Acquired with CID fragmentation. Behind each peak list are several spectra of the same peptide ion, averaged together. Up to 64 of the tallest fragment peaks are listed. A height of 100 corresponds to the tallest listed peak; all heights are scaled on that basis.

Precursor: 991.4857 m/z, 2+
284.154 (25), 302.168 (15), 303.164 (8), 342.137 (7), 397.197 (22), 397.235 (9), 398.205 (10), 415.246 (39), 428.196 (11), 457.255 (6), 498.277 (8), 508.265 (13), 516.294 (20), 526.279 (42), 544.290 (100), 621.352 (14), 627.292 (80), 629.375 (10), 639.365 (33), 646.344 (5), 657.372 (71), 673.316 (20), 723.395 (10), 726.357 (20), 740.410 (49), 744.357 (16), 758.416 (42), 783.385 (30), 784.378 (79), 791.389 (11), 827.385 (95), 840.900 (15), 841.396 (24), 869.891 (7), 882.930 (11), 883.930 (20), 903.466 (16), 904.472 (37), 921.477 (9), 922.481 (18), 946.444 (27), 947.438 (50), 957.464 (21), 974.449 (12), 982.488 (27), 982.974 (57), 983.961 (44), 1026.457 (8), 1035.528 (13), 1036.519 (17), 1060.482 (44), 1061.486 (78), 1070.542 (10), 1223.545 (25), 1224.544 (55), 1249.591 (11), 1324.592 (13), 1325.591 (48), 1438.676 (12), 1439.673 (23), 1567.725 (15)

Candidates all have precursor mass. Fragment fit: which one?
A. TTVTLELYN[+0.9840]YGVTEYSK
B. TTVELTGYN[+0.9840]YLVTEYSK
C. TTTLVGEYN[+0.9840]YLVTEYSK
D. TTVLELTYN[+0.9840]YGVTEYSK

TTVLELTYN[+0.9840]YGVTEYSK, labeled D. b and y ions matched in the spectrum: 13 for A, 7 for B, 5 for C and 19 for D.

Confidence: 0.99
Matched peaks:
284.15,b3-H2O
302.17,b3
397.20,y3
397.24,b4-H2O
398.21,y3 13C
415.25,b4
457.26,int. LELT
516.29,a5
526.28,b5-H2O
544.29,b5
627.29,y5
629.38,a6
639.37,b6-H2O
657.37,b6
726.36,y6
740.41,b7-H2O
758.42,b7
783.39,y7
784.38,y13(2+)
840.90,y14(2+)
841.40,y14(2+) 13C
903.47,b8-H2O
921.48,b8
946.44,y8
982.49,prec-H2O(2+)
982.97,prec-NH3(2+)
1036.52,b9
1061.49,y9
1224.54,y10
1325.59,y11
1438.68,y12
1439.67,b13-NH3
1567.73,y13